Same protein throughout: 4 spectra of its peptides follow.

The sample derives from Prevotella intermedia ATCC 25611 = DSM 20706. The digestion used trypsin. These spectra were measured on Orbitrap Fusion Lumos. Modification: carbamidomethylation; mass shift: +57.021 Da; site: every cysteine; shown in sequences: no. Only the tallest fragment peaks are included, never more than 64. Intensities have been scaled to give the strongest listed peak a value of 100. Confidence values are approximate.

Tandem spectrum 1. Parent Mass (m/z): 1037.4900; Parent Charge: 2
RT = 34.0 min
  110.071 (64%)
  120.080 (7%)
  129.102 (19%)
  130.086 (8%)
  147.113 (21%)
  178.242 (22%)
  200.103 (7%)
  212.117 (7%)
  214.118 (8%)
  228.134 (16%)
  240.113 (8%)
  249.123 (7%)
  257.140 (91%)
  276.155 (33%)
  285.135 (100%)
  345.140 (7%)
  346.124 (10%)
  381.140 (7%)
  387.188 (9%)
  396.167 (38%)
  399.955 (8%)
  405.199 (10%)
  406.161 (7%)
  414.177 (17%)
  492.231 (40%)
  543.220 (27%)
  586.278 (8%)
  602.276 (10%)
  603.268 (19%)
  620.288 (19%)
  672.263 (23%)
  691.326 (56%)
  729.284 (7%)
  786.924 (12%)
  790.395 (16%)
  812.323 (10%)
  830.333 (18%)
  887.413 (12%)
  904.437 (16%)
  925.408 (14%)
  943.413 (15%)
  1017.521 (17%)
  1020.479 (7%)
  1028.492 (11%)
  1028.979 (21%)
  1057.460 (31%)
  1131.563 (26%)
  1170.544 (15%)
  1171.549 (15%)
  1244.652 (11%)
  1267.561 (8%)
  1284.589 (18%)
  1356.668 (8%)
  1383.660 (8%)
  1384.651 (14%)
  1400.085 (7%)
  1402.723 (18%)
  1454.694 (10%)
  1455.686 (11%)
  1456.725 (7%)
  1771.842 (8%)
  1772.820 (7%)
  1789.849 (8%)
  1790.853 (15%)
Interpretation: HFEEEGTLNLNVAQSEEK
Confidence: very strong, 99%
Alternatives: nothing close
Fragment annotation: 110.071 -> imm(H); 120.080 -> imm(F); 129.102 -> y1-H2O; 130.086 -> y1-NH3; 147.113 -> y1; 200.103 -> AQ internal; 214.118 -> NV internal; 228.134 -> LN internal; 257.140 -> a2; 276.155 -> y2; 285.135 -> b2; 345.140 -> QSE internal; 346.124 -> SEE internal; 387.188 -> y3-H2O; 396.167 -> b3-H2O; 405.199 -> y3; 406.161 -> FEE internal; 414.177 -> b3; 492.231 -> y4; 543.220 -> b4; 602.276 -> y5-H2O; 603.268 -> y5-NH3; 620.288 -> y5; 672.263 -> b5; 691.326 -> y6; 729.284 -> b6; 790.395 -> y7; 812.323 -> b7-H2O; 830.333 -> b7; 887.413 -> y8-NH3; 904.437 -> y8; 925.408 -> b8-H2O; 943.413 -> b8; 1017.521 -> y9; 1028.492 -> precursor-H2O++; 1028.979 -> precursor-NH3++; 1057.460 -> b9; 1131.563 -> y10; 1170.544 -> b10; 1171.549 -> b10 13C; 1244.652 -> y11; 1267.561 -> b11-NH3; 1284.589 -> b11; 1383.660 -> b12; 1402.723 -> y13; 1454.694 -> b13; 1455.686 -> b13 13C; 1771.842 -> y16-H2O; 1772.820 -> y16-NH3; 1789.849 -> y16; 1790.853 -> y16 13C

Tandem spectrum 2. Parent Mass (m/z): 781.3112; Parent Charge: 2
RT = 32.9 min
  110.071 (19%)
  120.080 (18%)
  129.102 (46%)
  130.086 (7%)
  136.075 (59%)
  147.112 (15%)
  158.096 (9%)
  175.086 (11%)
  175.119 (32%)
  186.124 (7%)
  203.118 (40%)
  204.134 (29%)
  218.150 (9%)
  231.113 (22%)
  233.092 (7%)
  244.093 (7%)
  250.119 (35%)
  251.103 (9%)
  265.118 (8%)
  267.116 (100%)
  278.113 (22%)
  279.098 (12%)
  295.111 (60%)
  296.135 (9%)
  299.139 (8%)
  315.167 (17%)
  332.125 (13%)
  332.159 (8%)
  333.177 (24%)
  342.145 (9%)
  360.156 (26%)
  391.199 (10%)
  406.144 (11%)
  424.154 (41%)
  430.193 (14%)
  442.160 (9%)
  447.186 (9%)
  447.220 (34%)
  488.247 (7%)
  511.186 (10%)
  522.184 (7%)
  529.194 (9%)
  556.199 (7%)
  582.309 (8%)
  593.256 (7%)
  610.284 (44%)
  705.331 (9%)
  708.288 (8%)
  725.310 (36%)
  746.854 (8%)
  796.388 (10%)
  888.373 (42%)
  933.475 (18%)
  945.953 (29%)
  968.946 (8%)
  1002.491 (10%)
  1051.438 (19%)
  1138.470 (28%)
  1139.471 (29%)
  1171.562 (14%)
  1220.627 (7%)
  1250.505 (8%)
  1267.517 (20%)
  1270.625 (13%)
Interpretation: M[Oxidation]FESYYDYNEGK
Confidence: very strong, 99%
Alternatives: nothing close
Fragment annotation: 120.080 -> imm(F); 129.102 -> y1-H2O; 130.086 -> y1-NH3; 136.075 -> imm(Y); 147.112 -> y1; 186.124 -> y2-H2O; 204.134 -> y2; 231.113 -> b2-CH4SO; 233.092 -> SY-H2O internal; 244.093 -> NE internal; 250.119 -> YN-CO internal; 251.103 -> SY internal; 267.116 -> a2; 278.113 -> YN internal; 279.098 -> YD internal; 295.111 -> b2; 315.167 -> y3-H2O; 333.177 -> y3; 360.156 -> b3-CH4SO; 406.144 -> b3-H2O; 424.154 -> b3; 430.193 -> y4-NH3; 442.160 -> YYD internal; 447.186 -> b4-CH4SO; 447.220 -> y4; 511.186 -> b4; 522.184 -> DYNE internal; 529.194 -> SYYD internal; 593.256 -> y5-NH3; 610.284 -> y5; 708.288 -> y6-NH3; 725.310 -> y6; 888.373 -> y7; 1051.438 -> y8; 1138.470 -> y9; 1139.471 -> y9 13C; 1267.517 -> y10

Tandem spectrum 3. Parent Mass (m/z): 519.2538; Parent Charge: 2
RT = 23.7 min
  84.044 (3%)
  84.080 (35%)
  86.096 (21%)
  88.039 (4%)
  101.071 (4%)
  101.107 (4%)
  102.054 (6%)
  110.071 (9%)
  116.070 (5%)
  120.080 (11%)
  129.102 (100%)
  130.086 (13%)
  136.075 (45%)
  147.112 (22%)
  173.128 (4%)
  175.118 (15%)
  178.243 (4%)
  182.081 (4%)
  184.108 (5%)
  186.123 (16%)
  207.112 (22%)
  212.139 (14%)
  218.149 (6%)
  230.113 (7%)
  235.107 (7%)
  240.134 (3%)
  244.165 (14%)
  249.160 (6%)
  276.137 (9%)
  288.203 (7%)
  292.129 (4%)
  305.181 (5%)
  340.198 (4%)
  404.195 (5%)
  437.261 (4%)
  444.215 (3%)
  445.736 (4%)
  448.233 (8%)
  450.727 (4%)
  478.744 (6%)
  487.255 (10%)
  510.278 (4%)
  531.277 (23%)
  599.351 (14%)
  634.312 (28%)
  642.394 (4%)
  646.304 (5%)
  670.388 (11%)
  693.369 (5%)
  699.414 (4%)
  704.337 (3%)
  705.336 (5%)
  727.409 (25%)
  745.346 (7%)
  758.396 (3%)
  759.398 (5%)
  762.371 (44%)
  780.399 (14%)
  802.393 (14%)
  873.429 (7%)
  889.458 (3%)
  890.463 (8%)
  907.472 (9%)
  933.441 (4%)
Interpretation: M[Oxidation]KQWCLR
Confidence: very strong, 99%
Alternatives: nothing close
Fragment annotation: 84.044 -> imm(Q-NH3); 84.080 -> imm(K-NH3); 86.096 -> imm(L/I); 101.071 -> imm(Q); 101.107 -> imm(K); 175.118 -> y1; 212.139 -> b2-CH4SO; 276.137 -> b2; 288.203 -> y2; 340.198 -> b3-CH4SO; 404.195 -> b3; 445.736 -> y6++; 448.233 -> y3; 487.255 -> precursor-CH4SO++; 634.312 -> y4; 745.346 -> y5-NH3; 762.371 -> y5; 890.463 -> y6
Probably co-isolated: YAGVDPETGK, 2+, precursor 518.75. Ions: 147.112 -> y1; 235.107 -> b2; 292.129 -> b3; 305.181 -> y3; 531.277 -> y5; 646.304 -> y6; 802.393 -> y8; 873.429 -> y9

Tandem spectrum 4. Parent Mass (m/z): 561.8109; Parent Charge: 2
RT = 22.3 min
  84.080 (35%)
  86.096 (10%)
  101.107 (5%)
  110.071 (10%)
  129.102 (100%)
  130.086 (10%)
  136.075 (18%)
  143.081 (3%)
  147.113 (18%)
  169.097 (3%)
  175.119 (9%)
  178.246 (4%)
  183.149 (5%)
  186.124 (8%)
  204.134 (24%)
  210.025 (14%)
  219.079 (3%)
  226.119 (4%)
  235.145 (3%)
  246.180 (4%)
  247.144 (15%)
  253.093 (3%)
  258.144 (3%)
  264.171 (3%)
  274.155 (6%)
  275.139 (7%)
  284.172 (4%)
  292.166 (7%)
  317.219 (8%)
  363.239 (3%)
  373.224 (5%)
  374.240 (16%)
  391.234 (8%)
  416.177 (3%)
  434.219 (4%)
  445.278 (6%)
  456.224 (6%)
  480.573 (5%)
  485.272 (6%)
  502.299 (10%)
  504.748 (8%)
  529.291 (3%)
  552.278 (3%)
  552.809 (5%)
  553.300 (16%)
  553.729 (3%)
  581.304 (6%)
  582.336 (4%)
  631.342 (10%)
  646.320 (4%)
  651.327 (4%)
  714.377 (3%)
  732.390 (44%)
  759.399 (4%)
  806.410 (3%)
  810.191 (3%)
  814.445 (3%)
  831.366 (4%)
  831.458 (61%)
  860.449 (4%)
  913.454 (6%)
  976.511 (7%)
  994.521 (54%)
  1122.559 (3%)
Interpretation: KYVTEQGLGK
Confidence: very strong, 99%
Alternatives: nothing close
Fragment annotation: 84.080 -> imm(K-NH3); 86.096 -> imm(L/I); 101.107 -> a1; 129.102 -> y1-H2O; 130.086 -> y1-NH3; 136.075 -> imm(Y); 147.113 -> y1; 186.124 -> y2-H2O; 204.134 -> y2; 264.171 -> a2; 274.155 -> b2-H2O; 275.139 -> b2-NH3; 292.166 -> b2; 317.219 -> y3; 363.239 -> a3; 373.224 -> b3-H2O; 374.240 -> y4; 391.234 -> b3; 416.177 -> TEQG internal; 485.272 -> y5-NH3; 502.299 -> y5; 552.809 -> precursor-H2O++; 553.300 -> precursor-NH3++; 631.342 -> y6; 714.377 -> y7-H2O; 732.390 -> y7; 806.410 -> b7; 831.458 -> y8; 976.511 -> b9; 994.521 -> y9

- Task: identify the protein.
  Leucine--tRNA ligase (leuS, A0A2M8MBA4).

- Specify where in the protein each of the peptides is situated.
  MFESYYDYNEGK (142-153), HFEEEGTLNLNVAQSEEK (163-180), MKQWCLR (244-250), KYVTEQGLGK (467-476).

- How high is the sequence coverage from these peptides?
  Coverage: 47 of 949 residues, 5%.